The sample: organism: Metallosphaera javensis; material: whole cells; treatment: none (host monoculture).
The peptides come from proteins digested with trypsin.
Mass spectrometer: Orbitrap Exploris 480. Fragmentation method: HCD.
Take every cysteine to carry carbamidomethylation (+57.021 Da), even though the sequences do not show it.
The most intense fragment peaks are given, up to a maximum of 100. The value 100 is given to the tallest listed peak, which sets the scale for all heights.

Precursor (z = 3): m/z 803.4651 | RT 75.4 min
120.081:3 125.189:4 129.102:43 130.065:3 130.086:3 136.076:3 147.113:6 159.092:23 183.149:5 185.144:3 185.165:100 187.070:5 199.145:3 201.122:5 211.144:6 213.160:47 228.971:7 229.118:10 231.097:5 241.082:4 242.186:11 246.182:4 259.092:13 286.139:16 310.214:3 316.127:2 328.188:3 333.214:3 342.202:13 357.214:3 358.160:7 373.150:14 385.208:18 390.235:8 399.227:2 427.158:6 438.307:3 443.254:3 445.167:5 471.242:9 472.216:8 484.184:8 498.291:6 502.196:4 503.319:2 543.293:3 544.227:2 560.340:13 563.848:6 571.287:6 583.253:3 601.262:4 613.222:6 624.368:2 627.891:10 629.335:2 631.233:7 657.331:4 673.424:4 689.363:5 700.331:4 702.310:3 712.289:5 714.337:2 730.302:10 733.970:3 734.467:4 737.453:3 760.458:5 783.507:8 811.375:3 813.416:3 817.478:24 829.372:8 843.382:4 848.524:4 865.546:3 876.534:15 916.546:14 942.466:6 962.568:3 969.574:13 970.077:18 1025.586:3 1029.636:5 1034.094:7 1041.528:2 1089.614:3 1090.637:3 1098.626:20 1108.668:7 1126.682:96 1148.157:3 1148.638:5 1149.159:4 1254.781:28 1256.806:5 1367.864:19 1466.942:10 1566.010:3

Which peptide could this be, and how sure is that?
LVEEWGEVVIKPLVGSLGLGSVK
Chance of being right: 0.99

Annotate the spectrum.
129.102 y1-H2O
130.086 y1-NH3
147.113 y1
159.092 imm. W
183.149 int PL-CO
185.165 a2
187.070 int GE
199.145 int VV
201.122 int SL
211.144 int PL
213.160 b2
229.118 int VE
231.097 int EE-CO
241.082 int EE-H2O
242.186 int IK
246.182 y2
259.092 int EE
286.139 int GEV
310.214 int PLV
316.127 int EW
328.188 int EVV
333.214 y3
342.202 b3
357.214 int LVGS
358.160 int VEE
373.150 int EWG
385.208 int GEVV
390.235 y4
438.307 int VIKP
443.254 a4
471.242 b4
502.196 int EEWG
503.319 y5
560.340 y6
563.848 y12^2
627.891 y13^2
629.335 a5
657.331 b5
673.424 y7
714.337 b6
733.970 y15^2
734.467 y15^2 iso1
760.458 y8
783.507 y16^2
817.478 y9
843.382 b7
876.534 y18^2
916.546 y10
942.466 b8
969.574 y19^2
970.077 y19^2 iso1
1025.586 y20-NH3^2
1029.636 y11
1034.094 y20^2
1041.528 b9
1089.614 y21-H2O^2
1098.626 y21^2
1108.668 y12-H2O
1126.682 y12
1148.157 y22^2
1254.781 y13
1367.864 y14
1466.942 y15
1566.010 y16

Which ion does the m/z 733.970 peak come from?
The m/z 733.970 peak is y15^2, meaning the last 15 residues (VIKPLVGSLGLGSVK), charge 2+.